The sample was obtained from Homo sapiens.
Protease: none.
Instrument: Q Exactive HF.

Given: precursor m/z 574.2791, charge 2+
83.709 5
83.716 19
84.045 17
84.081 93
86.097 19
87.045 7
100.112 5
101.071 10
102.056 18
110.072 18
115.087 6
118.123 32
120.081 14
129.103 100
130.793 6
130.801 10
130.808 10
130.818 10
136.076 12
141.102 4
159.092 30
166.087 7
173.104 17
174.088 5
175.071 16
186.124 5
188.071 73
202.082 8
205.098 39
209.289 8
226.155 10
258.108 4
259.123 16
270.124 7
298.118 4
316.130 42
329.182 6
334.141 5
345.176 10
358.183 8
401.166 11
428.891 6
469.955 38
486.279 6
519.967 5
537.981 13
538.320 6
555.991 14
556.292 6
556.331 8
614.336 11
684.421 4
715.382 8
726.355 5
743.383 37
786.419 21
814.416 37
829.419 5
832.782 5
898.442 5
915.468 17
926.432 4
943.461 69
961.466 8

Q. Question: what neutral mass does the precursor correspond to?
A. 1146.544 Da [(m/z − 1.00728) × 2].

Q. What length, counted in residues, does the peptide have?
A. Peptide length = 9 residues.

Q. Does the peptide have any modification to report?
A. No, none.

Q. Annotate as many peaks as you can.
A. y1 (205.10); y2 (334.14); b2 (202.08); b3 (358.18); b4 (486.28); b5 (614.34); b6 (743.38); b7 (814.42); b8 (943.46); y2-H2O (316.13); b6-NH3 (726.36); b8-NH3 (926.43); a2 (174.09); a6 (715.38); a7 (786.42); a8 (915.47); imm(E-H2O) (84.05); imm(K-NH3) (84.08); imm(Q) (101.07); imm(E) (102.06); imm(W) (159.09)

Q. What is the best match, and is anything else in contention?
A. NSRKQEAEW
Posterior probability: 0.99
Also possible: -

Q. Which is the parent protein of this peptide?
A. Clathrin light chain A (CLTA, P09496), residues 127 to 135.

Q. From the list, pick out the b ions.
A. b2, b3, b4, b5, b6, b7 and b8.

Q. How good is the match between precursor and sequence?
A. Computed m/z 574.2782, giving +1.6 ppm error.